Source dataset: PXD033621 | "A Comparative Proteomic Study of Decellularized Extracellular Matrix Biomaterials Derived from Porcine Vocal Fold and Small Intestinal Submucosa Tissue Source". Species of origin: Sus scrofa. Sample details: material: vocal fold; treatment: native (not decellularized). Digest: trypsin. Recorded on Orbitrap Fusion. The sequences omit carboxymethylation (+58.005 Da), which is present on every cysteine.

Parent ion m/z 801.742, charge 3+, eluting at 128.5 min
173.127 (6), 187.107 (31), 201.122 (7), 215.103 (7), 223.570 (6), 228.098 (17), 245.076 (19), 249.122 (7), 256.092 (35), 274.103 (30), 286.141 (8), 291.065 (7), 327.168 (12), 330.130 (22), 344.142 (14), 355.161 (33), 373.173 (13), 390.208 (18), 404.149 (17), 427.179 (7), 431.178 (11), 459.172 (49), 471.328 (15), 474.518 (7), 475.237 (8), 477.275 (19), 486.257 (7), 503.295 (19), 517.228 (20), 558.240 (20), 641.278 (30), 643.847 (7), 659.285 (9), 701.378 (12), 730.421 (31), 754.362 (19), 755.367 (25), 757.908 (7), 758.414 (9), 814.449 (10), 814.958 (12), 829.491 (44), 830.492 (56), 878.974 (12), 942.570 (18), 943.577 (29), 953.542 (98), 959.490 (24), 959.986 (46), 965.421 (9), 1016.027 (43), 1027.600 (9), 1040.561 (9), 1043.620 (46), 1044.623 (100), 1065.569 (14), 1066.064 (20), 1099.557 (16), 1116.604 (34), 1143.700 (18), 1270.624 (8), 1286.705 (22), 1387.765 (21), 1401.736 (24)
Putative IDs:
1) DGTVLCELIN[Deamidated]GLYPEGQAPVKK 99%
Modifications: deamidation on N10
Formula: C106H171N25O36S
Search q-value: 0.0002
Stretches of unproven order: D1-T3, G11-L12, P14-A18, P19-K22
Annotation: y(9) at 953.542, y(17)++ isotope at 959.986, y(18)++ at 1016.027, b(3)-H2O at 256.092, y(10) at 1116.604, b(4)-H2O at 355.161, b(3) at 274.103, y(13) at 1401.736, y(17)++ at 959.490, y(12) at 1286.705, y(19)++ isotope at 1066.064, y(9)++ at 477.275, internal LCE at 404.149, y(10)-NH3 at 1099.557, y(4) at 471.328, y(19)++ at 1065.569, b(4) at 373.173, y(13)++ at 701.378, y(16)++ at 878.974, y(15)++ at 814.449, y(14)++ isotope at 758.414, internal IN[Deamidated]G at 286.141, b(5) at 486.257, y(14)++ at 757.908, y(12)++ at 643.847